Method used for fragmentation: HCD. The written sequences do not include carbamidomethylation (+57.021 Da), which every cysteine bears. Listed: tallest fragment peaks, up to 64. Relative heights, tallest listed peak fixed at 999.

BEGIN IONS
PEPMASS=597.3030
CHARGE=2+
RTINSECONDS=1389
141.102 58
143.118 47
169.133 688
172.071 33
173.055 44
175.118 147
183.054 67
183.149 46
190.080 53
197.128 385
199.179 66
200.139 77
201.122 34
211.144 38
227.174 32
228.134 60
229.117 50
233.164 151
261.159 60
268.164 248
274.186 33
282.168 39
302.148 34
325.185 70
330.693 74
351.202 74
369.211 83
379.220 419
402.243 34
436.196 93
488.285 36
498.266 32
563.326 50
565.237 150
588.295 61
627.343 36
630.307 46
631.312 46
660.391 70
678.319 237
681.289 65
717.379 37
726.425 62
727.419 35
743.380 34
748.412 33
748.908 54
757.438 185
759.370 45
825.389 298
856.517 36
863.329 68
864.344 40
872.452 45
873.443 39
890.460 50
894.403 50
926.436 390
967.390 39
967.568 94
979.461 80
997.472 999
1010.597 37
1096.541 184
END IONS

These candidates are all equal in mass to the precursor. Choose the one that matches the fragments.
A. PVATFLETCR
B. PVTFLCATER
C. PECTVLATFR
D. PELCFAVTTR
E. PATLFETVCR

A, sequence PVATFLETCR. A count of matched b and y ions gives 11 for A, 5 for B, 2 for C, 2 for D and 2 for E.

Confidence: 0.99
Fragment ions:
mz,ion
169.133,a2
175.118,y1
197.128,b2
233.164,int(FL-CO)
261.159,int(FL)
268.164,b3
351.202,b4-H2O
369.211,b4
436.196,y3
498.266,b5-H2O
565.237,y4
588.295,precursor-H2O^2+
678.319,y5
825.389,y6
926.436,y7
979.461,y8-H2O
997.472,y8
1096.541,y9